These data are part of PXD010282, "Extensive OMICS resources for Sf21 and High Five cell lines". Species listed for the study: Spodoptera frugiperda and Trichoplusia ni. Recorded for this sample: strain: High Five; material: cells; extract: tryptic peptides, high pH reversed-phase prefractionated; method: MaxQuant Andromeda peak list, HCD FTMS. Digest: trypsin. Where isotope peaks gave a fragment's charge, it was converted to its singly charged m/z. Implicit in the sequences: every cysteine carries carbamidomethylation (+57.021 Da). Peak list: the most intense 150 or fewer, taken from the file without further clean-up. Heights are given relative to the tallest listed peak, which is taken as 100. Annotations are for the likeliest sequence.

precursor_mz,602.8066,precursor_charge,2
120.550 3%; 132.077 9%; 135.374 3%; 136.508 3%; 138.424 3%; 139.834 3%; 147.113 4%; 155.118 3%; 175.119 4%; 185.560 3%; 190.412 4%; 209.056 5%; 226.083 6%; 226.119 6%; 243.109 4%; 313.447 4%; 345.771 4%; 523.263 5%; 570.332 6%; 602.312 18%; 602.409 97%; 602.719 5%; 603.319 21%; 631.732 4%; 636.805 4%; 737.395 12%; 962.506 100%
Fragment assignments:
- 962.506: y8+
- 737.395: y6+
- 226.119: int(QP)
- 226.083: b2-NH3+
- 523.263: y4+
- 175.119: y1+
- 243.109: b2+
Leading candidate: NQPQLTGYQR, 0.90
Calculated mass: 1203.5996 Da
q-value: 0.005
Order taken from the database: N1-Q2, P3-Q4, L5-T6, G7-Q9